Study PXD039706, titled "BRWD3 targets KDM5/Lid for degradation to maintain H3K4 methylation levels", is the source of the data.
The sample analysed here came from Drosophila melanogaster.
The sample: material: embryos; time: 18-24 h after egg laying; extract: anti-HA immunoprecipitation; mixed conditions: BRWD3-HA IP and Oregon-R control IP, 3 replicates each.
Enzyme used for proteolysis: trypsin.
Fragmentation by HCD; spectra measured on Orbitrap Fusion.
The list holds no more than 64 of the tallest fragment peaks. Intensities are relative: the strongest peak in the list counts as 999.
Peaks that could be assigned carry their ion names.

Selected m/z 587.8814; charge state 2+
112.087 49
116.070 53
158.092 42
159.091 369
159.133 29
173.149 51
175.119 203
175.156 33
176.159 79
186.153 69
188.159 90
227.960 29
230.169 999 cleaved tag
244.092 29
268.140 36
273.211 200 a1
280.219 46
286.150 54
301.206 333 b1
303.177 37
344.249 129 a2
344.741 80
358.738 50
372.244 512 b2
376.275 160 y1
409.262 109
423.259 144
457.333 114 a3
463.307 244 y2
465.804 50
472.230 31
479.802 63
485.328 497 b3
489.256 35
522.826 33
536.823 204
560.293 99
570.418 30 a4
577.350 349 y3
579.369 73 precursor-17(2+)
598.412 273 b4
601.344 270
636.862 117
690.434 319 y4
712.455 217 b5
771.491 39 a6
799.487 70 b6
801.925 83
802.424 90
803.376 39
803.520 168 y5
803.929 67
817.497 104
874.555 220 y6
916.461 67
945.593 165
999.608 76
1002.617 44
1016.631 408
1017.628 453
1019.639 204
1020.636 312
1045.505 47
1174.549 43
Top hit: [+229.1629]-AALLNSK[+229.1629] (0.95)
Monoisotopic mass: 1173.7487 Da
Precursor error: -0.4 ppm
Share of listed intensity explained: 51%
Cleavages seen: 6 of 6
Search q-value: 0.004
Measured neutral mass: 1173.748 Da
Residues the ladder does not order: none